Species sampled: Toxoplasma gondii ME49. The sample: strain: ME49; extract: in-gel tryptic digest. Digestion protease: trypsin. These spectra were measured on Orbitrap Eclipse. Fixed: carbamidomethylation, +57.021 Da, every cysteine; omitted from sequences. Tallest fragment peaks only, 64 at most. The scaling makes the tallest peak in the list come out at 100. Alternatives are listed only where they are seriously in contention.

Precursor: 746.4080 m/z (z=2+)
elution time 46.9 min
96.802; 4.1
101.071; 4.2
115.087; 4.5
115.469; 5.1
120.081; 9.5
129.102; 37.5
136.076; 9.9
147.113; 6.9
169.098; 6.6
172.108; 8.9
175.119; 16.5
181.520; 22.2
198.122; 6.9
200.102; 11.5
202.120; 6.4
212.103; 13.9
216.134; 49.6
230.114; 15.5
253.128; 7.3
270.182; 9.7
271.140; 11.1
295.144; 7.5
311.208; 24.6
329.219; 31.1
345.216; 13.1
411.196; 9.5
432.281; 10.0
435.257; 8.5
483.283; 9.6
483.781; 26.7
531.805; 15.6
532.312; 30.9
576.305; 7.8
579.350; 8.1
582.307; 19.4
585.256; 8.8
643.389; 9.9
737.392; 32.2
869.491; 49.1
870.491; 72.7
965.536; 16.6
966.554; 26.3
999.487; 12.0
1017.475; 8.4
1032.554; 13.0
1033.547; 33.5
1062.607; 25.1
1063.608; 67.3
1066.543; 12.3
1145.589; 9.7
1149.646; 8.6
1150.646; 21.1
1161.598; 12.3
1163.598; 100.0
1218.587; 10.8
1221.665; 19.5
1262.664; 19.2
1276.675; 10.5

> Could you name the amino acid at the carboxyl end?
Lysine, symbol K.

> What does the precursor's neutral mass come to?
Multiplying (m/z − 1.00728) by 2 gives a neutral mass of 1490.801 Da.

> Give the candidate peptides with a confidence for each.
SKIPTQEEFATLK (confident, 99%)

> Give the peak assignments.
immonium Q 101.071; immonium F 120.081; y1-H2O 129.102; y1 147.113; b2-H2O 198.122; b2 216.134; b3-H2O 311.208; b3 329.219; y4 432.281; y5 579.350; y10(2+) 582.307; internal PTQEE 585.256; precursor-H2O(2+) 737.392; y9 1066.543; y10-H2O 1145.589; y10 1163.598; y11 1276.675

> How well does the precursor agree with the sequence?
m/z (calc) = 746.4063; error = +2.3 ppm.

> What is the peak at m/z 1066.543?
The ion observed at m/z 1066.543 is y9. It represents the last 9 residues (TQEEFATLK), charge 1+.